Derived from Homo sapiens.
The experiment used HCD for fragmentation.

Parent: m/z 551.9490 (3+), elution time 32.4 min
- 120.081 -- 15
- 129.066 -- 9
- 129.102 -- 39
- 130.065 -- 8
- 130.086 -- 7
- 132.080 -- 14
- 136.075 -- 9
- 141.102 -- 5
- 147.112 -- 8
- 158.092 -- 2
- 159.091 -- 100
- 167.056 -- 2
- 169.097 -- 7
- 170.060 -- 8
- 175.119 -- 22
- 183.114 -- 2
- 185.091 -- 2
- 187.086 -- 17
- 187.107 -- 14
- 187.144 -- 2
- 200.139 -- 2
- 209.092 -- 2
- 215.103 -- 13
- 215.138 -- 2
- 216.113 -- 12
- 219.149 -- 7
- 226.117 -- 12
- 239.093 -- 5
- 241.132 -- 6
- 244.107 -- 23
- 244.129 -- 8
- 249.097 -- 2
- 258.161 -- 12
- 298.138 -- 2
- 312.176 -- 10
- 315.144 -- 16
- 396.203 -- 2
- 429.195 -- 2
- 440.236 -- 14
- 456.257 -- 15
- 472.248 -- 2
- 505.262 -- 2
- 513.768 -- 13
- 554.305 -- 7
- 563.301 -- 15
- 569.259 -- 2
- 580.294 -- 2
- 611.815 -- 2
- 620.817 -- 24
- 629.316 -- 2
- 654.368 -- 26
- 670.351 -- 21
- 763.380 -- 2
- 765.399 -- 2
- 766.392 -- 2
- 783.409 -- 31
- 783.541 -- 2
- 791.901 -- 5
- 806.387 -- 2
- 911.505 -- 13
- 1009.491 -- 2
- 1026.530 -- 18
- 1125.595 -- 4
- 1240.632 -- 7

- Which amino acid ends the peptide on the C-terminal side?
  R, arginine.

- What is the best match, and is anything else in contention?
  AGWVDVDKETLQHR (confidence 0.99)

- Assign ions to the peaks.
  b2: 129.07
y1-NH3: 158.09
immonium W: 159.09
y1: 175.12
int(VD-CO): 187.11
int(TL-CO): 187.14
int(VD): 215.10
int(TL): 215.14
int(GW-CO): 216.11
int(GW): 244.11
int(DK): 244.13
y2: 312.18
b3: 315.14
b4-H2O: 396.20
int(VDVD): 429.20
y3: 440.24
y7^2: 456.26
y8^2: 513.77
y9^2: 563.30
y10-H2O^2: 611.82
y10^2: 620.82
y5: 654.37
y11^2: 670.35
y6-H2O: 765.40
y6: 783.41
y13^2: 791.90
y7: 911.51
y8: 1026.53
y9: 1125.60
y10: 1240.63

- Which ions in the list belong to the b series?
  b2 and b3.

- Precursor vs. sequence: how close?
  m/z calculated: 551.9496. Resulting error: -1.1 ppm.

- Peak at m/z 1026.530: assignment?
  m/z 1026.530 corresponds to y8, i.e. the last 8 residues (DKETLQHR), charge 1+.